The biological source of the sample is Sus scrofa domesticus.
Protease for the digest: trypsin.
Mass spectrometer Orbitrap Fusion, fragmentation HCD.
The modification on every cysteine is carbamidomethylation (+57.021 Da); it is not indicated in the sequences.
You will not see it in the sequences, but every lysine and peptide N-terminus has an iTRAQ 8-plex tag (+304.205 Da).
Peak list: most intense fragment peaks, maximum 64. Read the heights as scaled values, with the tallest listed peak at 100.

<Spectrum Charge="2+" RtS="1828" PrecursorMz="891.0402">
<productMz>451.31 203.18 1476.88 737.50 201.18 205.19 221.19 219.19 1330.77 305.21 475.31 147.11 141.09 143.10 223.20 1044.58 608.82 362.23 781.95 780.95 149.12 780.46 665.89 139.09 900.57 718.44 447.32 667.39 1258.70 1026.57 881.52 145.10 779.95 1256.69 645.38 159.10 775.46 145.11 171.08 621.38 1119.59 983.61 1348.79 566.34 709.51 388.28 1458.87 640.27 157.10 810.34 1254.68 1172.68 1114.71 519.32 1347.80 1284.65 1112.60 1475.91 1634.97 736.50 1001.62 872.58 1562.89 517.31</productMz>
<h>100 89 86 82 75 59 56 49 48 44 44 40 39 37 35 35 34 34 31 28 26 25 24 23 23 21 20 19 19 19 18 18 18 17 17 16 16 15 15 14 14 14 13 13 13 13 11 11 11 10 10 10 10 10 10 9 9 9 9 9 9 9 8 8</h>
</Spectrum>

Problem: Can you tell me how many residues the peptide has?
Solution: The peptide has 7 residues.

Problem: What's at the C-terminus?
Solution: Lysine, K.

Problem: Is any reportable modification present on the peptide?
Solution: None to report.

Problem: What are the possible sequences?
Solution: {"KYTLTDK": "firm, 99%"}

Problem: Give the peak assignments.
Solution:
451.31  y1
566.34  y2
665.89  b6^2
667.39  y3
709.51  a1
737.50  b1
872.58  a2
881.52  y5
900.57  b2
983.61  b3-H2O
1001.62  b3
1026.57  y6-H2O
1044.58  y6
1114.71  b4
1330.77  b6